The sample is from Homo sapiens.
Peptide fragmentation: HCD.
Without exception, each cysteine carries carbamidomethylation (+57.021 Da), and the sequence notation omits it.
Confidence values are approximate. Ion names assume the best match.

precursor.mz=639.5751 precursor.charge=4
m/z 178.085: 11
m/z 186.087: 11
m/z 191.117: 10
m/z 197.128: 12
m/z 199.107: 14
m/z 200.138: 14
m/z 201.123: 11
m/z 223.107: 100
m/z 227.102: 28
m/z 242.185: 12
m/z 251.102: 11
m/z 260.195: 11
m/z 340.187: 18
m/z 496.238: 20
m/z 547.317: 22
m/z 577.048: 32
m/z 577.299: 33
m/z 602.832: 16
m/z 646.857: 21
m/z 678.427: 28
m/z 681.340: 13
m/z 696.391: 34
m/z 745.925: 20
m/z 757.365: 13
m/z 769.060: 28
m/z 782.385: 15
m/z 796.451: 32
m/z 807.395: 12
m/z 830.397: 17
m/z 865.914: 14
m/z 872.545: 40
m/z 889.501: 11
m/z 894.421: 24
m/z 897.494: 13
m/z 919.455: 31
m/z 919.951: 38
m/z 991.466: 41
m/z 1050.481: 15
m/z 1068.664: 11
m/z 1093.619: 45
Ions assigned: y2 (260.195); y7 (894.421); y8 (991.466); y8^2 (496.238); y13^2 (757.365); y16^2 (919.455); y20^3 (769.060); y20^4 (577.048); b2 (251.102); y2-H2O (242.185); a2 (223.107); internal PEL (340.187); y20^4 isotope (577.299); y16^2 isotope (919.951)
Rank 1: SYPELKPVQSINAHPSNCICIK (good)
Mods: only the fixed ones
Chemical formula: C111H179N31O34S2
Calculated mass: 2554.2672 Da
Mass error: +1.6 ppm
Matched intensity: 46%
Neutral mass: 2554.271 Da
Order taken from the database: S1-Y2, P3-K6, P7-Q9, S10-H14, S16-C20, I21-K22